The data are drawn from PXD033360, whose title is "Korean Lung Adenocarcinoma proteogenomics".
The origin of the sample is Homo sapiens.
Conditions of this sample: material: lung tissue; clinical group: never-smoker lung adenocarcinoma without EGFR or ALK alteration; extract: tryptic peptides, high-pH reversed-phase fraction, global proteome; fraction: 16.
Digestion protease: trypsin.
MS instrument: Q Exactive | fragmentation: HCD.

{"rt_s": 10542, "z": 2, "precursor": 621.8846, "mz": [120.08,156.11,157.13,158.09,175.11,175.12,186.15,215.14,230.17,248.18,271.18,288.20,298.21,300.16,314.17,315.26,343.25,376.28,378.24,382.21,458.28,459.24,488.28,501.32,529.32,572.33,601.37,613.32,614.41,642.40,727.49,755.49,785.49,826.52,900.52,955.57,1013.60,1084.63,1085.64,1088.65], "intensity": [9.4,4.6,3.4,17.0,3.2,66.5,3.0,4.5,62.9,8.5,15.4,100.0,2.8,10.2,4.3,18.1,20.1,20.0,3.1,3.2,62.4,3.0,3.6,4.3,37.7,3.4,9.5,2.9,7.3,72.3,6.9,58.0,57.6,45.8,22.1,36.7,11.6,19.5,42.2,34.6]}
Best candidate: (tmt)-LDALLAELR
Posterior probability: 99%
Close rivals: none
Modifications: a TMT 6/10/11-plex tag on the N-terminus
Chemical formula: C53[13C]4H100N13[15N]O16
Precursor error: +0.0 ppm
Backbone bonds with an ion: 8 of 8
Residues whose order the peaks leave open: none
Ion assignments:
175.12	y1
288.20	y2
488.28	y4
601.37	y5
785.49	y7
900.52	y8
343.25	b1
458.28	b2
529.32	b3
642.40	b4
755.49	b5
826.52	b6
955.57	b7
158.09	y1-NH3
271.18	y2-NH3
315.26	a1
501.32	a3
614.41	a4
727.49	a5
298.21	int(ALL)
300.16	int(DAL)
314.17	int(LAE)
230.17	intact tag